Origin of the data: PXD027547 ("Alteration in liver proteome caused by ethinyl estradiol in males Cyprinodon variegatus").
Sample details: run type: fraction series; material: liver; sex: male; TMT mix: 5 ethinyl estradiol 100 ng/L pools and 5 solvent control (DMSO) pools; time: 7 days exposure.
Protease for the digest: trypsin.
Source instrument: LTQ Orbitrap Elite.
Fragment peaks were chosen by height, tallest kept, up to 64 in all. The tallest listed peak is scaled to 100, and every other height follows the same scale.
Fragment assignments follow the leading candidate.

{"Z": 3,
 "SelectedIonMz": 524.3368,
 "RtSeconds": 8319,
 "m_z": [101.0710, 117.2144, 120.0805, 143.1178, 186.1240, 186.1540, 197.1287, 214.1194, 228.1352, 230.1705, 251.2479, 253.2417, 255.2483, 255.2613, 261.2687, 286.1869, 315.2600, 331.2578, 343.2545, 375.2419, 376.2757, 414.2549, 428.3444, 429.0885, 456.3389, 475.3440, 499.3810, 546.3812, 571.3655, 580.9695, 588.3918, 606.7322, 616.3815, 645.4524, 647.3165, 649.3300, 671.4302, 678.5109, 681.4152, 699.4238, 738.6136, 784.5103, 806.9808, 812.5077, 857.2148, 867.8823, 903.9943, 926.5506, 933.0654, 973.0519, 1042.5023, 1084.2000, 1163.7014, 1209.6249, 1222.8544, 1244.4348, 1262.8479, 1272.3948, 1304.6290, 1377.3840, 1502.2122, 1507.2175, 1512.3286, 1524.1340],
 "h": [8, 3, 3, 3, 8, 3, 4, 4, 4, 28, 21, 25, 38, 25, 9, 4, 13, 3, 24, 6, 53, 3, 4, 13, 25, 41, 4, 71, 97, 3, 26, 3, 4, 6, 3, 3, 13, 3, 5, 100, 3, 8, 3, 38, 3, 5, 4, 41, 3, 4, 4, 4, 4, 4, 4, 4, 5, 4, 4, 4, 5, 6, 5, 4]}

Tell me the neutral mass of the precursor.
1569.989 Da. Working: subtract the proton mass 1.00728 from the m/z, then multiply by 3.

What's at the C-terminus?
K, that is, lysine.

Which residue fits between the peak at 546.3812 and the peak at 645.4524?
Delta = 99.0712; match: valine (V) (residue mass 99.0684).

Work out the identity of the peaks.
[(101.0710, "immonium Q"), (186.1240, "internal NV-CO"), (214.1194, "internal NV"), (228.1352, "internal LN"), (230.1705, "cleaved tag"), (315.2600, "a1"), (343.2545, "b1"), (376.2757, "y1"), (428.3444, "a2"), (456.3389, "b2"), (475.3440, "y2"), (546.3812, "y3"), (571.3655, "b3"), (645.4524, "y4"), (671.4302, "a4"), (681.4152, "b4-H2O"), (699.4238, "b4"), (784.5103, "a5"), (812.5077, "b5"), (926.5506, "b6")]

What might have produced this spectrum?
[TMT6plex]-ILDQLNVAVK[TMT6plex] (confidence 99%)

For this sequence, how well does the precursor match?
Calculated m/z 524.3359 implies an error of +1.7 ppm.

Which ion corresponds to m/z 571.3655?
m/z 571.3655: b3, the first 3 residues (ILD), charge 1+.

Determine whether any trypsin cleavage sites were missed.
Missed sites: 0.

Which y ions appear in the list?
y1, y2, y3 and y4.